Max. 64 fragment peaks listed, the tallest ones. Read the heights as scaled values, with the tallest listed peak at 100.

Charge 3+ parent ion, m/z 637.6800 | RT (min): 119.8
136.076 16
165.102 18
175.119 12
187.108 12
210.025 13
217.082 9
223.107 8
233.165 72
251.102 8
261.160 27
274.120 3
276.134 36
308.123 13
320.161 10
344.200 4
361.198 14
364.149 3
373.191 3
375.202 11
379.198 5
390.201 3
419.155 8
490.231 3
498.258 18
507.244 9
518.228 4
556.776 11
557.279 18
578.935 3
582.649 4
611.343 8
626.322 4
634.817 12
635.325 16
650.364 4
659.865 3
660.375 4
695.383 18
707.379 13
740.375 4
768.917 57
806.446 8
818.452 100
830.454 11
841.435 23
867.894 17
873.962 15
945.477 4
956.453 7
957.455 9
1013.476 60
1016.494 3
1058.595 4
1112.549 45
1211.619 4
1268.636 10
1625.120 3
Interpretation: FQVFANRLEVGVFTQR (confidence 0.99)
Modified residues: none; Precursor error: +1.0 ppm; Intensity explained: 33%; Cleavages seen: 8 of 15; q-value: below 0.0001; From protein: Galectin (lec-5, G5EFI4); Location: 139-154; Organism: Caenorhabditis elegans; Observed mass: 1910.018 Da; Order not shown by the fragments: F1-Q2, N6-E9, V12-Q15
Labelled peaks: 175.119 = y1, 276.134 = b2, 375.202 = b3, 650.364 = y5, 659.865 = y11²⁺, 695.383 = y12²⁺, 707.379 = y6, 768.917 = y13²⁺, 806.446 = y7, 818.452 = y14²⁺, 873.962 = y15-NH3²⁺

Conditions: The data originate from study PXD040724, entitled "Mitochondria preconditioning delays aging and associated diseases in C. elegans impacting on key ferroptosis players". The material is from Caenorhabditis elegans. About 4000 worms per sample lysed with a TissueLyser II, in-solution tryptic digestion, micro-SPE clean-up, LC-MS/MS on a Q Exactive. Experimental condition: material: whole worms; extract: tryptic digest of worm lysate. The protease here was trypsin. Instrument for these spectra: Q Exactive.